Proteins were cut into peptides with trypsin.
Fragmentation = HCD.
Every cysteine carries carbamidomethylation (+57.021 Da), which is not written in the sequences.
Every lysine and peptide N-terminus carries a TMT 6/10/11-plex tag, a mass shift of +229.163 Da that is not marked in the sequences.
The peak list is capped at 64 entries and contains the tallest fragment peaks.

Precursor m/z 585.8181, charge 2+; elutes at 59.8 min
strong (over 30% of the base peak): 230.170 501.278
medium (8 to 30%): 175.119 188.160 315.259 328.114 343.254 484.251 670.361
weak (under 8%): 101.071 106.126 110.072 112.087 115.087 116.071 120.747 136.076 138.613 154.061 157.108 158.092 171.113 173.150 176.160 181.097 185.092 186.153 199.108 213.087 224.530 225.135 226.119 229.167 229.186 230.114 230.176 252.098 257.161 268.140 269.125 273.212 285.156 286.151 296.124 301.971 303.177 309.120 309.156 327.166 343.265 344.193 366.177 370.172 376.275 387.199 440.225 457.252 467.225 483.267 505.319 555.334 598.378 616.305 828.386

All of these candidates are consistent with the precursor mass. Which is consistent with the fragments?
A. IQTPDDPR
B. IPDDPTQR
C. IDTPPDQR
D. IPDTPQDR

The peptide is IPDDPTQR (B).

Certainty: high, 99%
Peak labels: 101.071 is imm. Q | 112.087 is imm. R-NH3 | 157.108 is y1-H2O | 158.092 is y1-NH3 | 171.113 is internal-PT-CO | 175.119 is y1 | 181.097 is internal-PT-H2O | 185.092 is internal-PD-CO | 199.108 is internal-PT | 213.087 is internal-PD | 230.114 is internal-TQ | 230.170 is intact tag | 286.151 is y2-NH3 | 303.177 is y2 | 309.156 is internal-PTQ-H2O | 315.259 is a1 | 327.166 is internal-PTQ | 328.114 is internal-PDD | 343.254 is b1 | 387.199 is y3-NH3 | 483.267 is y4-H2O | 484.251 is y4-NH3 | 501.278 is y4 | 555.334 is b3 | 616.305 is y5 | 670.361 is b4 | 828.386 is y7